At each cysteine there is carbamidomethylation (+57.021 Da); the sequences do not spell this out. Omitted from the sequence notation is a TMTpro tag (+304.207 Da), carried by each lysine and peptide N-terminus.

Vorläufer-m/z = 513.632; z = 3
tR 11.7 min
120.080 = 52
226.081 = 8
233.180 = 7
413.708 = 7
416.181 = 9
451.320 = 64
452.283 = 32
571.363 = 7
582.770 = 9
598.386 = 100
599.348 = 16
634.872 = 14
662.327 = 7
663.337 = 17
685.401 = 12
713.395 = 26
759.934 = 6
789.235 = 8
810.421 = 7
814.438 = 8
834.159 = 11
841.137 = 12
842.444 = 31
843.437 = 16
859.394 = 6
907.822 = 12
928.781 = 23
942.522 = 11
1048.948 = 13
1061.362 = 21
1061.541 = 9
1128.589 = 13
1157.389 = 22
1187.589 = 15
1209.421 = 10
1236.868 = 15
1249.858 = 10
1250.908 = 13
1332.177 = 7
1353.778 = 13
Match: FFNEVFK
Confidence: confident, 99%
Alternative assignments: none
Modifications: only the fixed ones; Chemical formula: C63[13C]14H113N11[15N]4O17; Monoisotopic mass: 1537.8790 Da; Matched intensity: 50%; Protein: Carnitine O-palmitoyltransferase 2, mitochondrial (CPT2, P23786); Precursor neutral mass: 1537.874 Da; Residues the ladder does not order: none
Marked peaks:
120.080 = 52 immonium F
226.081 = 8 unknown
233.180 = 7 unknown
413.708 = 7 unknown
416.181 = 9 unknown
451.320 = 64 y1
452.283 = 32 b1
571.363 = 7 a2
582.770 = 9 unknown
598.386 = 100 y2
599.348 = 16 b2
634.872 = 14 unknown
662.327 = 7 unknown
663.337 = 17 unknown
685.401 = 12 a3
713.395 = 26 b3
759.934 = 6 unknown
789.235 = 8 unknown
810.421 = 7 unknown
814.438 = 8 a4
834.159 = 11 unknown
841.137 = 12 unknown
842.444 = 31 b4
843.437 = 16 unknown
859.394 = 6 unknown
907.822 = 12 unknown
928.781 = 23 unknown
942.522 = 11 unknown
1048.948 = 13 unknown
1061.362 = 21 unknown
1061.541 = 9 unknown
1128.589 = 13 unknown
1157.389 = 22 unknown
1187.589 = 15 unknown
1209.421 = 10 unknown
1236.868 = 15 unknown
1249.858 = 10 unknown
1250.908 = 13 unknown
1332.177 = 7 unknown
1353.778 = 13 unknown

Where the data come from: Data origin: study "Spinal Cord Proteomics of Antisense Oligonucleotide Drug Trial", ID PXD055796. Sample: Homo sapiens. Recorded for this sample: run type: fraction series; material: spinal cord tissue; extract: high-pH reversed-phase peptide fraction; fraction: 25. The sample was digested using trypsin. The spectra come from Orbitrap Astral, and fragmentation was by HCD.